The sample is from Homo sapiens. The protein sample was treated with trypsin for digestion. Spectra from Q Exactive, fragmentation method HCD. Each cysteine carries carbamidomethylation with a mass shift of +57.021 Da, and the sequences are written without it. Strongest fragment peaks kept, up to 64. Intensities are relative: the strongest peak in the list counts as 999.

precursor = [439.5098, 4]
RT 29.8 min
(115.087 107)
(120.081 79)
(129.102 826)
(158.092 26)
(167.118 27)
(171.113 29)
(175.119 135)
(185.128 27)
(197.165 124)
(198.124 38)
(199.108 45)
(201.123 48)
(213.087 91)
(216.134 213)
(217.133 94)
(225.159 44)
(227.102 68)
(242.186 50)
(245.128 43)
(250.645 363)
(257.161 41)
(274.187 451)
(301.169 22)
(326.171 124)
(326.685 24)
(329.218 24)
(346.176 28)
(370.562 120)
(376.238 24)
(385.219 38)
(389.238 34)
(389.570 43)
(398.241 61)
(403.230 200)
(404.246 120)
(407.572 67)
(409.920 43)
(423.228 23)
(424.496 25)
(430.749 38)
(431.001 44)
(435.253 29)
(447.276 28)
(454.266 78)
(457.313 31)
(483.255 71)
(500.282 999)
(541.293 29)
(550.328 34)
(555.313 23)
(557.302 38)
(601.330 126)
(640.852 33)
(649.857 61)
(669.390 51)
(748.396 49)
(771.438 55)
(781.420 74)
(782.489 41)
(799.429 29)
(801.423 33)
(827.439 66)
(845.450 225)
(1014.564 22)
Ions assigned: y1 +R (175.119), y2 +V (274.187), y3 +E (403.230), y4 +P (500.282), y4 2+ (250.645), y5 +T (601.330), y5 2+ (301.169), y6 +F (748.396), y7 +P (845.450), y7 2+ (423.228), y11 2+ (649.857), b2 +KI (242.186), b3 +S (329.218), b4 +K (457.313), b6 +PD (669.390), y1-NH3 (158.092), y2-NH3 (257.161), y3-H2O (385.219), y4-NH3 (483.255), y7-H2O (827.439), y11-H2O 2+ (640.852), b2-NH3 (225.159), b6-NH3 2+ (326.685), b8-NH3 2+ (447.276), precursor-NH3 4+ (435.253), int TP-CO (171.113), int SK-H2O (198.124), int TP (199.108), int IS (201.123), int PD (213.087), int SK (216.134), int PF-CO (217.133), int PE (227.102), int PF (245.128), int PDL (326.171), int PFT (346.176), int KPDL (454.266), immonium F (120.081)
Likeliest peptide: KISKPDLKPFTPEVR - 99%
Calculated monoisotopic mass: 1754.0091 Da
Precursor error: +0.6 ppm
Share of listed intensity explained: 67%
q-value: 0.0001
Protein match: Microtubule-associated protein 1A (MAP1A, P78559)
Location: 458-472
Taxon: Homo sapiens
Precursor neutral mass: 1754.010 Da